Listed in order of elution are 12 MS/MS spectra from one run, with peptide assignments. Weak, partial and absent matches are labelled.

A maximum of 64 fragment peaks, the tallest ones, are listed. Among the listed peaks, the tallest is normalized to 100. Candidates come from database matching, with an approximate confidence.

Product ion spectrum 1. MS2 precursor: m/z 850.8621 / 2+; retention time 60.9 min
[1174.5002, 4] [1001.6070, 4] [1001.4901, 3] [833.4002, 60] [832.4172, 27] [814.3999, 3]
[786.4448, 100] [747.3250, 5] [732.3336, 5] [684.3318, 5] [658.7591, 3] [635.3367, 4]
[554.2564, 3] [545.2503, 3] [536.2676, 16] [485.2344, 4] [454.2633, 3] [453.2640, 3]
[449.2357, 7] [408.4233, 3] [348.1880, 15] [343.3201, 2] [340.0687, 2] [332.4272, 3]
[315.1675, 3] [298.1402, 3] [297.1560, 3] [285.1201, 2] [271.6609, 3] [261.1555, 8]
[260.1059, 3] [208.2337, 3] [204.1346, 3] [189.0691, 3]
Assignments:
204.1346 → y2 +GK
732.3336 → y8
189.0691 → b2 +GM
260.1059 → b3 +A
315.1675 → y3-H2O
ID: GMAM[Oxidation]NPVDHPMGGGEGK
How sure: probable, 90%
Modified residues: oxidation on M4 | Taxon: Chlorobaculum tepidum

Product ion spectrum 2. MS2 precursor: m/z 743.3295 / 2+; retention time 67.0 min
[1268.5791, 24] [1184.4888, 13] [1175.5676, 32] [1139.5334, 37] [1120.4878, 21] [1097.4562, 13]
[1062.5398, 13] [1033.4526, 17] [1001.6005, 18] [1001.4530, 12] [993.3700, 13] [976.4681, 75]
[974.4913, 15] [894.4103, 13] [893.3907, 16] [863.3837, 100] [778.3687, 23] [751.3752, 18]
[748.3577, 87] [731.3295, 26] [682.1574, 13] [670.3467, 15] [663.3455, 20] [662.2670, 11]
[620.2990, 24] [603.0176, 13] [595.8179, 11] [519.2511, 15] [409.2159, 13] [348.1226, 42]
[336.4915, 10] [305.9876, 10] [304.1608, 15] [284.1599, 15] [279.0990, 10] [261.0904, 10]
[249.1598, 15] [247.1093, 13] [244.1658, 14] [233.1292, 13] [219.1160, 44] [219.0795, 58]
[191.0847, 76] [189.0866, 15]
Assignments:
663.3455 → y7
778.3687 → y8 +D
893.3907 → y9 +D
1097.4562 → y11 +GM[Oxidation]
1184.4888 → y12 +S
189.0866 → b2 +ST
1033.4526 → y11-CH4SO
1120.4878 → y12-CH4SO
284.1599 → b3-H2O
ID: STISGM[Oxidation]DDSGLSGSR
How sure: probable, 90%
Modified residues: oxidation on M6 | Taxon: Chlorobaculum tepidum
Probable second peptide in the scan: SMEYIDQTTNER, charge 2, m/z 743.83; its peaks: b2 219.0795, y2 304.1608, b3 348.1226, y4 519.2511, y5 620.2990, y6 748.3577, y7 863.3837, y8 976.4681, y9 1139.5334, y10 1268.5791

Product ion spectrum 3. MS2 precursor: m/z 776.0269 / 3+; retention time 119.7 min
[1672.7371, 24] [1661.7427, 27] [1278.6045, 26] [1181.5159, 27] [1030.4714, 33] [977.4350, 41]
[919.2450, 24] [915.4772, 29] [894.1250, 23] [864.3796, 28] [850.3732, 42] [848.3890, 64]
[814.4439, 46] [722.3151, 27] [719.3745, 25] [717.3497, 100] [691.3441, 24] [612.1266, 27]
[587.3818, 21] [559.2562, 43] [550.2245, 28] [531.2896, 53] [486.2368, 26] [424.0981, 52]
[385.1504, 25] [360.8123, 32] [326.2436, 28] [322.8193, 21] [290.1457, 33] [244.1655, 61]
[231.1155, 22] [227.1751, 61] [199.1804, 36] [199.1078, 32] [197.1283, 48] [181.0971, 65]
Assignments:
290.1457 → y2 +DR
531.2896 → y4 +LQ
717.3497 → y6 +GE
848.3890 → y7 +M
977.4350 → y8 +E
1278.6045 → y11 +LST
559.2562 → b6
722.3151 → b7 +Y
850.3732 → b8 +Q
181.0971 → b2-CH4SO
385.1504 → b4-H2O
1030.4714 → b10-H2O
ID: M[Oxidation]PSAVGYQPTLSTEMGELQDR
How sure: probable, 90%
Modified residues: oxidation on M1 | Taxon: Chlorobaculum tepidum

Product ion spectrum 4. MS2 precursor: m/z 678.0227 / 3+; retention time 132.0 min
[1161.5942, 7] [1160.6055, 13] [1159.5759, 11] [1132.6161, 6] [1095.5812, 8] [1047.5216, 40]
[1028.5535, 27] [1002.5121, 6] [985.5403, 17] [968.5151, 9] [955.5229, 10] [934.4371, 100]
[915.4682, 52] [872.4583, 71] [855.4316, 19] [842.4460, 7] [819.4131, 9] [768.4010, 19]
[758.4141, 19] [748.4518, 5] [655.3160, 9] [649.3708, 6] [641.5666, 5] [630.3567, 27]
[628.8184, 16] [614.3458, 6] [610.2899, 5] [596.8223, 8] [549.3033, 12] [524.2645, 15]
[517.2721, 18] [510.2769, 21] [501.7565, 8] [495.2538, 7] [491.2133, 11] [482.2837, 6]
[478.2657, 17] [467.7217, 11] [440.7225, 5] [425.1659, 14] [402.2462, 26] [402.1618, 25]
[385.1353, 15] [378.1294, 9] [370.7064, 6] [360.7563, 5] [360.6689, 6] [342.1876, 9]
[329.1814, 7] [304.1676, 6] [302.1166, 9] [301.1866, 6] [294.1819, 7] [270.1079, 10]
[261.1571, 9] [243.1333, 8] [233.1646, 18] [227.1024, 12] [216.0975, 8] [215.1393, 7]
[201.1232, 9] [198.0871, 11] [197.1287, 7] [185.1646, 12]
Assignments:
402.2462 → y3 +NIR
517.2721 → y4 +D
630.3567 → y5 +L
758.4141 → y6 +Q
872.4583 → y7 +N
985.5403 → y8 +I
342.1876 → b3 +ANR
510.2769 → b5 +PA
304.1676 → b6 2+ +P
819.4131 → b8 +PD
934.4371 → b9 +D
467.7217 → b9 2+
1047.5216 → b10 +L
524.2645 → b10 2+
1160.6055 → b11 +I
370.7064 → y6-H2O 2+
855.4316 → y7-NH3
968.5151 → y8-NH3
628.8184 → b12-H2O 2+
482.2837 → a5
1132.6161 → a11
425.1659 → int. PPDD
ID: ANRPAPPDDLINQLDNIR
How sure: confident, 99%
Modified residues: none | Taxon: Chlorobaculum tepidum
Probable second peptide in the scan: VPGM[Oxidation]LSFLAYNK, charge 2, m/z 678.35; its peaks: b2 197.1287, y2 261.1571, y4 495.2538, y7 842.4460, y8 955.5229, y10 1159.5759

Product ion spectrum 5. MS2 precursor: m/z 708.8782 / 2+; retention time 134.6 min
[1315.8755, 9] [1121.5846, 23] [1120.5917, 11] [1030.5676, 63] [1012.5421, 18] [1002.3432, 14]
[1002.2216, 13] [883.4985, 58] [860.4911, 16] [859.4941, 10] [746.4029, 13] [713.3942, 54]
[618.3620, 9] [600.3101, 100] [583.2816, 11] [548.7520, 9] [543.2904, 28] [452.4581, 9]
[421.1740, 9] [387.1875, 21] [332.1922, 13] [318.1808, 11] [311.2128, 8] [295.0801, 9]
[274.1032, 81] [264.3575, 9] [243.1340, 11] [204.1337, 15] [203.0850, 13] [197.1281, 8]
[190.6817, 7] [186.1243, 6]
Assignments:
204.1337 → y2 +GK
332.1922 → y4 +GA
543.2904 → y6 +PN
600.3101 → y7 +G
713.3942 → y8 +L
883.4985 → y10 +GL
1030.5676 → y11 +F
274.1032 → b3 +SGE
387.1875 → b4 +I
186.1243 → y2-H2O
583.2816 → y7-NH3
243.1340 → int. EI
318.1808 → int. IFG
ID: SGEIFGLLGPNGAGK
How sure: confident, 99%
Modified residues: none | Taxon: Chlorobaculum tepidum

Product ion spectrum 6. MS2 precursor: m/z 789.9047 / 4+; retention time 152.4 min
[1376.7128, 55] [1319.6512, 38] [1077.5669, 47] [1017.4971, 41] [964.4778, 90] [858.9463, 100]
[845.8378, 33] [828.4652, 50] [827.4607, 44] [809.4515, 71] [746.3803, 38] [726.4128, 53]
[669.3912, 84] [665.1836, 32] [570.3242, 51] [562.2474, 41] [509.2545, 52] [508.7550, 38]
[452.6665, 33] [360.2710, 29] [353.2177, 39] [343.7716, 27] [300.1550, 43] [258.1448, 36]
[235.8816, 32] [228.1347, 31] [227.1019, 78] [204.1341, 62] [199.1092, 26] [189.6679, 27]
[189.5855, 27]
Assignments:
204.1341 → y2 +GK
964.4778 → y9
1077.5669 → y10 +I
1376.7128 → y13 +GEL
258.1448 → b2 +KE
570.3242 → b5 +IAQ
669.3912 → b6 +V
726.4128 → b7 +G
827.4607 → b8 +T
746.3803 → y7-H2O
353.2177 → b3-H2O
809.4515 → b8-H2O
199.1092 → int. PE-CO
227.1019 → int. PE
228.1347 → int. QV
300.1550 → int. EIG
ID: KEIAQVGTISANNDPEIGELIAEAM[Oxidation]DKVGK
How sure: probable, 90%
Modified residues: oxidation on M25 | Taxon: Chlorobaculum tepidum

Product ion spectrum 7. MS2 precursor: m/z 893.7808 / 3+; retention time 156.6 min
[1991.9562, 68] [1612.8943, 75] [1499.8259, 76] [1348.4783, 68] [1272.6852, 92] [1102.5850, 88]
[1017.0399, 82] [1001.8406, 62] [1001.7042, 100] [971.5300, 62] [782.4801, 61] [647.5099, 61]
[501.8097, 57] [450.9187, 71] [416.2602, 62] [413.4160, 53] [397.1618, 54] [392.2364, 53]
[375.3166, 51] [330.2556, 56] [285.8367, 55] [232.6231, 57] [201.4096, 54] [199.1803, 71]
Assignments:
416.2602 → y4
1102.5850 → y10
1272.6852 → y12 +GL
1612.8943 → y15 +LNL
971.5300 → y18 2+ +DTI
ID: ASMPGM[Oxidation]M[Oxidation]DTILNLGLNDKTVEGLAR
How sure: possible, 40%
Lower-ranked matches: ASM[Oxidation]PGMM[Oxidation]DTILNLGLNDKTVEGLAR (unlikely, 25%); ASM[Oxidation]PGM[Oxidation]MDTILNLGLNDKTVEGLAR (unlikely, 20%)
These differ only in where the modification sits.
Taxon: Chlorobaculum tepidum

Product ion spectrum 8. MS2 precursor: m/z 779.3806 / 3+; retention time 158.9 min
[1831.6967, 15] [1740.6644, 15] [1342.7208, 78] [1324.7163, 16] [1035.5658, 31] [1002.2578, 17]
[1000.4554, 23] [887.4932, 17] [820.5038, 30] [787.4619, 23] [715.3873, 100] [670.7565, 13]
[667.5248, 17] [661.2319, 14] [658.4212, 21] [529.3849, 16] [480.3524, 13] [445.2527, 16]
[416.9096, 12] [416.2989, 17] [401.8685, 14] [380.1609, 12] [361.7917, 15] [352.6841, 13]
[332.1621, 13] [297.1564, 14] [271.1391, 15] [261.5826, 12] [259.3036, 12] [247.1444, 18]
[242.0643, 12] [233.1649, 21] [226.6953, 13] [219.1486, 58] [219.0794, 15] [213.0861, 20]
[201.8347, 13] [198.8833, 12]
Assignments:
416.2989 → y3 +IRK
529.3849 → y4 +I
658.4212 → y5 +E
787.4619 → y6 +E
1342.7208 → y11
247.1444 → b2 +FV
1324.7163 → y11-H2O
219.1486 → a2
ID: FVDAM[Oxidation]ADDLPDETIEEIIRK
How sure: probable, 90%
Modified residues: oxidation on M5 | Taxon: Chlorobaculum tepidum

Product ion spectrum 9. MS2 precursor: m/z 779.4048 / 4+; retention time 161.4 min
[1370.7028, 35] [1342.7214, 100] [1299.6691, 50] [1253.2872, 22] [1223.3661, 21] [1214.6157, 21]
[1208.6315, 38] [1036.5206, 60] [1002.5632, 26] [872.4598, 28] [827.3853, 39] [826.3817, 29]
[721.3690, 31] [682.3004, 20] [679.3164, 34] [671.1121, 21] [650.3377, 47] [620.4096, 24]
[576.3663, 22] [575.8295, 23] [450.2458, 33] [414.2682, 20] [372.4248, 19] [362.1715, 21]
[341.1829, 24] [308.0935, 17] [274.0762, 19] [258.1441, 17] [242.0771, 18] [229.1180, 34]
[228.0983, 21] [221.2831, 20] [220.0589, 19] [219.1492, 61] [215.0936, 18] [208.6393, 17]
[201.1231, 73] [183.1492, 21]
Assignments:
872.4598 → y9
1299.6691 → y14
650.3377 → y14 2+
1370.7028 → y15 +A
721.3690 → y16 2+ +A
1342.7214 → y27 2+
229.1180 → b2 +VE
201.1231 → a2
258.1441 → int. SGI
341.1829 → int. AAPT
ID: VEDSGIVFIDEIDKIAAPTTGAGGKGPDVSR
How sure: possible, 60%

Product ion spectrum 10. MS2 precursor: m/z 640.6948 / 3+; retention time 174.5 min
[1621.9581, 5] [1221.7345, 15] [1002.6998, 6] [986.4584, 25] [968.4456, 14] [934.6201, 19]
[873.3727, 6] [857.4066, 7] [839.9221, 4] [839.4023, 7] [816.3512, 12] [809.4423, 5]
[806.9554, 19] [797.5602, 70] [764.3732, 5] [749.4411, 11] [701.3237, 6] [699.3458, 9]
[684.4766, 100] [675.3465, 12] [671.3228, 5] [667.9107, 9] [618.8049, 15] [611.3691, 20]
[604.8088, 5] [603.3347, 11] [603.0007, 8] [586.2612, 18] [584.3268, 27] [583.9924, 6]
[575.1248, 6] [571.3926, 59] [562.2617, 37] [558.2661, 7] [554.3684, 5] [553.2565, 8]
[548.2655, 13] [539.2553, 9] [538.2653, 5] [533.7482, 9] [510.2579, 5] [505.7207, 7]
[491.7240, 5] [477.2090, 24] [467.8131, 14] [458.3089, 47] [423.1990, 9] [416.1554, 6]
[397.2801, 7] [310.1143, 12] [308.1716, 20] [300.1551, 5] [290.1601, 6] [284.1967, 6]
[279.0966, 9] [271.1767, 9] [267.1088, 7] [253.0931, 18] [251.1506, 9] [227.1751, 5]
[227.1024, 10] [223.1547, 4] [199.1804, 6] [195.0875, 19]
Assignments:
458.3089 → y4
571.3926 → y5 +L
684.4766 → y6 +L
797.5602 → y7 +L
934.6201 → y8 +H
467.8131 → y8 2+
1221.7345 → y11 +GTE
611.3691 → y11 2+
667.9107 → y12 2+ +I
749.4411 → y13 2+ +Y
806.9554 → y14 2+ +D
583.9924 → y15 3+ +H
603.0007 → y16 3+ +G
308.1716 → b3 +LGH
423.1990 → b4 +D
586.2612 → b5 +Y
699.3458 → b6 +I
857.4066 → b8 +GT
986.4584 → b9 +E
562.2617 → b10 2+ +H
618.8049 → b11 2+ +L
675.3465 → b12 2+ +L
271.1767 → y2-NH3
554.3684 → y5-NH3
290.1601 → b3-H2O
839.4023 → b8-H2O
968.4456 → b9-H2O
553.2565 → b10-H2O 2+
558.2661 → a5
195.0875 → int. GH
199.1804 → int. LL-CO
223.1547 → int. HL-CO
227.1751 → int. LL
251.1506 → int. HL
253.0931 → int. HD
267.1088 → int. EH
279.0966 → int. DY
284.1967 → int. LLG
310.1143 → int. GHD
397.2801 → int. LLLG
416.1554 → int. HDY
603.3347 → y16 3+ iso1
ID: LGHDYIGTEHLLLGLIR
How sure: confident, 99%
Modified residues: none | Taxon: Chlorobaculum tepidum

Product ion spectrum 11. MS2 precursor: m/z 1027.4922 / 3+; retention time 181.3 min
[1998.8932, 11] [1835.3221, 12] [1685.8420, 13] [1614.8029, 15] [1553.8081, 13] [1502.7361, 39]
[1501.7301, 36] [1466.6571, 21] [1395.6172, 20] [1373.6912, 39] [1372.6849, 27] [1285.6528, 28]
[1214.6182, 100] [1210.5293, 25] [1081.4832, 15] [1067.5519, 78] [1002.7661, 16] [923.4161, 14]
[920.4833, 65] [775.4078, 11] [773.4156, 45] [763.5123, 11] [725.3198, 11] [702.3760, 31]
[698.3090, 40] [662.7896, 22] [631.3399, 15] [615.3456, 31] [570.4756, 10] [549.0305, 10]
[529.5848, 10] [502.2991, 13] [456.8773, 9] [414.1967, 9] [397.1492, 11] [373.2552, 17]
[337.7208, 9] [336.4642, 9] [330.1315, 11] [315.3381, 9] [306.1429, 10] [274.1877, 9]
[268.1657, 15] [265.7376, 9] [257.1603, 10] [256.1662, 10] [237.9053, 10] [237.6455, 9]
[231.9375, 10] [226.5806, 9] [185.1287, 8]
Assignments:
274.1877 → y2 +VR
373.2552 → y3 +V
502.2991 → y4 +E
631.3399 → y5 +E
702.3760 → y6 +A
773.4156 → y7 +A
920.4833 → y8 +F
1067.5519 → y9 +F
1214.6182 → y10 +F
1285.6528 → y11 +A
1372.6849 → y12 +S
1501.7301 → y13 +E
1614.8029 → y14 +I
1685.8420 → y15 +A
414.1967 → b4
923.4161 → b9
1081.4832 → b11 +SA
1210.5293 → b12 +E
662.7896 → b13 2+ +N
1395.6172 → b14 +A
698.3090 → b14 2+
1466.6571 → b15 +A
257.1603 → y2-NH3
725.3198 → b15-NH3 2+
185.1287 → int. AI
256.1662 → int. AAI
306.1429 → int. SAF
330.1315 → int. AEE
1373.6912 → y12 iso1
1502.7361 → y13 iso1
ID: GENIIHGSDSAENAAIESAFFFAAEEVVR
How sure: confident, 99%
Modified residues: none | Taxon: Chlorobaculum tepidum

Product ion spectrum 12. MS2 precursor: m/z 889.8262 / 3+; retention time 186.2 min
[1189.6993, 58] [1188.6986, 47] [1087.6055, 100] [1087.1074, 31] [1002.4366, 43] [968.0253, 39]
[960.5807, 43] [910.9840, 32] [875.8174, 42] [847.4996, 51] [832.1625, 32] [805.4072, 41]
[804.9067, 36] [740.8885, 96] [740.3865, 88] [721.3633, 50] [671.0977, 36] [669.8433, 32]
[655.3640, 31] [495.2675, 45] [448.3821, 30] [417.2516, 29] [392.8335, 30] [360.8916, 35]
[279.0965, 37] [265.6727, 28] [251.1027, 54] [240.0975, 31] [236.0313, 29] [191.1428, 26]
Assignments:
847.4996 → y7
960.5807 → y8 +I
1188.6986 → y10 +EV
1087.1074 → y18 2+
240.0975 → b2 +[Gln->pyro-Glu]-QQ
495.2675 → b4 +VR
721.3633 → b6 +PE
740.3865 → b12 2+
804.9067 → b13 2+ +E
910.9840 → b15 2+ +VI
740.8885 → b12 2+ iso1
805.4072 → b13 2+ iso1
1189.6993 → y10 iso1
ID: [Gln->pyro-Glu]-QQVRPEFLNRIDEVILFTPLTR
How sure: probable, 90%
Modified residues: cyclisation to pyroglutamate on the N-terminus | Taxon: Chlorobaculum tepidum

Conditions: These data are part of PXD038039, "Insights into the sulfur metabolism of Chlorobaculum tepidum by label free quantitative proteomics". The sample comes from Chlorobaculum tepidum TLS. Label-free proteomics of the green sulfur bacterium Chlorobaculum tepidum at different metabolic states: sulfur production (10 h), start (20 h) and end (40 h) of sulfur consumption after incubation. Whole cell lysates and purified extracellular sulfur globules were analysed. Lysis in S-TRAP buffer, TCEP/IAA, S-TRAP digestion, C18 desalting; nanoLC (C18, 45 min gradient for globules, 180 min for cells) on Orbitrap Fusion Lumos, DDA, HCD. Cleavage enzyme: trypsin. The fragments were produced by HCD.